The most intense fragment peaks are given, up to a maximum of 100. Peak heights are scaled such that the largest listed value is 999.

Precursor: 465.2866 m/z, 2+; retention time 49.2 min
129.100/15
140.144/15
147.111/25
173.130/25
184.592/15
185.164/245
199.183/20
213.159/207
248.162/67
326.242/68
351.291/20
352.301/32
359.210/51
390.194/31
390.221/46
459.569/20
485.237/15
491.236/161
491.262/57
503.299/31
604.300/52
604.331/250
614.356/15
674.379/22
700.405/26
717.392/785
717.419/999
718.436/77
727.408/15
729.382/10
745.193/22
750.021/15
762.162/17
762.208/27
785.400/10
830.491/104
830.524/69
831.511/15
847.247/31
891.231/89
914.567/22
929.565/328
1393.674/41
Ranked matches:
* VILINETK (99%)
Modified residues: none
Elemental formula: C42H76N10O13
Monoisotopic mass: 928.5593 Da
Error: -0.7 ppm
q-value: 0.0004
Identified fragments:
mz,ion
147.111,y1
185.164,a2
213.159,b2
248.162,y2
326.242,b3
359.210,y6++
491.236,y4
604.331,y5
717.419,y6
830.491,y7
929.565,parent

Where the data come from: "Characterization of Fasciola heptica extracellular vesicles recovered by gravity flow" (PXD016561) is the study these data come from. Material from Fasciola hepatica was analysed. Experimental condition: material: extracellular vesicles from excretory-secretory products; time: adult stage, 5 h culture; extract: gravity flow dialysis isolation. The protein sample was treated with trypsin for digestion.